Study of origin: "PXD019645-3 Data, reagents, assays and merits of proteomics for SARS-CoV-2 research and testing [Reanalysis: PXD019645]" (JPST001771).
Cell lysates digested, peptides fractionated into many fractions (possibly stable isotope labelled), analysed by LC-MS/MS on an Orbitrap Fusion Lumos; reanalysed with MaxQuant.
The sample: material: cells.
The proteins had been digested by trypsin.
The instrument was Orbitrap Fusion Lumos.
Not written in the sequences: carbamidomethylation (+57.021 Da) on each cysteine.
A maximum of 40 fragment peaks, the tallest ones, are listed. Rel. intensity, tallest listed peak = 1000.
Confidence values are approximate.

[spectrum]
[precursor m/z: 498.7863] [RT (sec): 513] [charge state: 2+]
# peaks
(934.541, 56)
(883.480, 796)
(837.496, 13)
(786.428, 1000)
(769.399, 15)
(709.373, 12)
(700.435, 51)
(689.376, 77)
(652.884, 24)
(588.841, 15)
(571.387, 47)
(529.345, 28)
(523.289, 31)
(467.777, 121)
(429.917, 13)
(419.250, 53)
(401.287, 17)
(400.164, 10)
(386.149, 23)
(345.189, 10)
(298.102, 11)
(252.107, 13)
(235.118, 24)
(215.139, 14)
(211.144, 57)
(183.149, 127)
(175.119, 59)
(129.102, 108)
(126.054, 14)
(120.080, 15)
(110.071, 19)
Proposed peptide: LPPCQLLR
Probability: 0.99
Close rivals: none
Modified residues: only the fixed ones
Monoisotopic mass: 995.5586 Da
Error: -0.6 ppm
Share of listed intensity explained: 77%
Cleavages seen: 7 of 7
Observed mass: 995.558 Da
Fragment annotation:
- 175.119: y1
- 183.149: a2
- 211.144: b2
- 345.189: y5^2
- 386.149: int. PCQ
- 401.287: y3
- 529.345: y4
- 689.376: y5
- 709.373: b6
- 769.399: y6-NH3
- 786.428: y6
- 883.480: y7